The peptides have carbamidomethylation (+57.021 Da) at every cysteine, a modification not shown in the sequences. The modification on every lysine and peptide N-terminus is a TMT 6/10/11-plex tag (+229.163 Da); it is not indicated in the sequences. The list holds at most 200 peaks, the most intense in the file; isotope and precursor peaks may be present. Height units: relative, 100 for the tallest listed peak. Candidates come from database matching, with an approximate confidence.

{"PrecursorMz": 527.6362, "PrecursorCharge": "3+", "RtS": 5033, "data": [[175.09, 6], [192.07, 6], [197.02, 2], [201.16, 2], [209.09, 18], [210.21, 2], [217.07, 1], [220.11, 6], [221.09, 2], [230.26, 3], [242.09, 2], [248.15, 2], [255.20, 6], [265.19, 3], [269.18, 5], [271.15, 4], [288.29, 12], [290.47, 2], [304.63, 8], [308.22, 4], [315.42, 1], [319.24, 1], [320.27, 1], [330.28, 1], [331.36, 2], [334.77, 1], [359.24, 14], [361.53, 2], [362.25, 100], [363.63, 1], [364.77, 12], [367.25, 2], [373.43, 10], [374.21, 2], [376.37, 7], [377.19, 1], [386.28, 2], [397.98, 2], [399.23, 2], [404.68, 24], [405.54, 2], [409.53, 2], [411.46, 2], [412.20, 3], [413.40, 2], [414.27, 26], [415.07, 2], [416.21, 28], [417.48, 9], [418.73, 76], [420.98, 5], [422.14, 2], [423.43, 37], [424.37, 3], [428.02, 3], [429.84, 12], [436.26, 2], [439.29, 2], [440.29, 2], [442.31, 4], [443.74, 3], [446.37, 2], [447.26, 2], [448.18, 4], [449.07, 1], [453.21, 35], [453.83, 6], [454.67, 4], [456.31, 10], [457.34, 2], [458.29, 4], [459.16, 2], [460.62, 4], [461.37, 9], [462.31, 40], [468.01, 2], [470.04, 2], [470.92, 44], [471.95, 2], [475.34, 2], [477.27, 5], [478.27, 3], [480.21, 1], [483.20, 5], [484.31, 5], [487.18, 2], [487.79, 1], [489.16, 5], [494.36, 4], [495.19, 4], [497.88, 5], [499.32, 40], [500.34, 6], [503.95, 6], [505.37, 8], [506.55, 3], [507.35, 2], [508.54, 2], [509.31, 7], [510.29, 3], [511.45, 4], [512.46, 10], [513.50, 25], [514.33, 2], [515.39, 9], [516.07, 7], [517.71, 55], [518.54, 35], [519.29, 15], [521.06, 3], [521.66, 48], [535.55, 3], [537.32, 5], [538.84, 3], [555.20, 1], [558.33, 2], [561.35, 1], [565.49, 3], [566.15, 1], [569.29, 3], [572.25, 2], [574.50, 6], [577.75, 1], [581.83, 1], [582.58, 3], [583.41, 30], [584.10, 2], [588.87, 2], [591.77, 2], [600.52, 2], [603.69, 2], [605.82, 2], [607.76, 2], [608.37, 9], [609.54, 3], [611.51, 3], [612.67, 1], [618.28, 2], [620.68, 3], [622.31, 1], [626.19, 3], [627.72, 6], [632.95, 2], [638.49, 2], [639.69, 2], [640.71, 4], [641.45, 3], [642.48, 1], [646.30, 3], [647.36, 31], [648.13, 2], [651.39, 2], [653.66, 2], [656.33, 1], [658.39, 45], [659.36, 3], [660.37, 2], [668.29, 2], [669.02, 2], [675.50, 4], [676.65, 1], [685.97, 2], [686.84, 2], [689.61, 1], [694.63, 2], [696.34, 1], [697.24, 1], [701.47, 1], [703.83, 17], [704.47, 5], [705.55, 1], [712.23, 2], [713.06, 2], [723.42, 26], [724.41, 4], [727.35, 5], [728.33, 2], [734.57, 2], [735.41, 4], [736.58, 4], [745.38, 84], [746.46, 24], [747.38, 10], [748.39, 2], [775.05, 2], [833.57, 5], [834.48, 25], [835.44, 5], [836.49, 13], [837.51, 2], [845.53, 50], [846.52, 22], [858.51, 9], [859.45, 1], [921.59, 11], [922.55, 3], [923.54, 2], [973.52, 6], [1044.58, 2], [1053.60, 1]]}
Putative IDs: {"HGLADLSELQLR": 0.99}
Monoisotopic mass: 1579.8885 Da | Bond coverage: 8 of 11 | From protein: Probable E3 ubiquitin-protein ligase HERC1 (HERC1, Q15751) | Position in protein: 2286-2297 | Measured neutral mass: 1579.887 Da | Stretches of unproven order: H1-L3, E8-L9
Labelled peaks: 175.09 y(1), 288.29 y(2), 362.25 b(5) 2+, 373.43 y(6) 2+, 416.21 y(3), 418.73 b(6) 2+, 429.84 y(7) 2+, 453.21 b(7)-H2O 2+, 462.31 b(7) 2+, 517.71 b(8)-H2O 2+, 521.66 precursor-H2O 3+, 537.32 b(3), 583.41 b(9) 2+, 608.37 b(4), 609.54 b(4) isotope, 647.36 b(10) 2+, 658.39 y(5), 659.36 y(5) isotope, 703.83 b(11) 2+, 723.42 b(5), 724.41 b(5) isotope, 745.38 y(6), 746.46 y(6) isotope, 836.49 b(6), 837.51 b(6) isotope, 858.51 y(7), 859.45 y(7) isotope, 973.52 y(8), 1044.58 y(9)

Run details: Source species: Homo sapiens. Proteins were proteolysed with trypsin. The instrument was Orbitrap Fusion Lumos, and the fragmentation method was CID. The fragment scans are low resolution (about ±0.5 m/z).